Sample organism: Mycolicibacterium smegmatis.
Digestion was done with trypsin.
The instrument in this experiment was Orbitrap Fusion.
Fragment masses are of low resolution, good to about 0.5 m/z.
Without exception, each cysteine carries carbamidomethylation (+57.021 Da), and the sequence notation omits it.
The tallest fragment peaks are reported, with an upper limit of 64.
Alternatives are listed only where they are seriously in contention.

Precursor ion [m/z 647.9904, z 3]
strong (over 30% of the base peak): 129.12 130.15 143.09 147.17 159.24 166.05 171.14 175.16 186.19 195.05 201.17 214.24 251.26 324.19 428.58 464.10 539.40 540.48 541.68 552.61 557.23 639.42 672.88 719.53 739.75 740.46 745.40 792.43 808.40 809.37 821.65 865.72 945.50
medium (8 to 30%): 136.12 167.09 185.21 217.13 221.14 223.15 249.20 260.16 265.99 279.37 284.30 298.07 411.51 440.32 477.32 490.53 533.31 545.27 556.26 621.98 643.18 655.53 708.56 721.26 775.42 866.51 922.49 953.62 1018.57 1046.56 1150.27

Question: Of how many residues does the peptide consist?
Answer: It contains 15 residues.

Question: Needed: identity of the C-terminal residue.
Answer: That is arginine (R).

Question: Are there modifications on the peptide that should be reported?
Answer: No.

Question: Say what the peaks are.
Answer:
m/z 136.12: Imm-Y
m/z 159.24: Imm-W
m/z 175.16: y1
m/z 186.19: a2
m/z 214.24: b2
m/z 279.37: y4 2+
m/z 428.58: y3
m/z 490.53: b8 2+
m/z 539.40: y12 3+ or y4-H2O
m/z 545.27: b9-H2O 2+
m/z 557.23: y4
m/z 739.75: y11 2+
m/z 808.40: y12 2+
m/z 1046.56: y8-H2O

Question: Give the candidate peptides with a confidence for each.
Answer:
* NVIHWEVTQYDEPRR - 99%